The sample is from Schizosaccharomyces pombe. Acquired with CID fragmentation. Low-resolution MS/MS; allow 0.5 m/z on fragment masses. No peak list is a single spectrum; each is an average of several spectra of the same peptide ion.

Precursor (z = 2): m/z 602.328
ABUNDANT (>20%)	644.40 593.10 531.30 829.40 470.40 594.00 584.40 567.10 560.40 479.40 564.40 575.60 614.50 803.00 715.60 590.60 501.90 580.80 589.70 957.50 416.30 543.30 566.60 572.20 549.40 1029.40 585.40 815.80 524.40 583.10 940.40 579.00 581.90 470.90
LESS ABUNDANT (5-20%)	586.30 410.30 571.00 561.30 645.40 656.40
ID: FVQNALDQLR
Confidence: 0.99
Lower-ranked matches: -
Modifications: none
Chemical formula: C53H86N16O16
Monoisotopic mass: 1202.6408 Da
Matched intensity: 41%
Species: Schizosaccharomyces pombe
Stretches of unproven order: F1-V2, Q8-R10
Explained peaks: 416.30 y3, 479.40 y8++, 531.30 y4, 560.40 b5, 561.30 b5 iso1, 593.10 parent-H2O++, 644.40 y5, 645.40 y5 iso1, 656.40 b6-NH3, 715.60 y6, 829.40 y7, 957.50 y8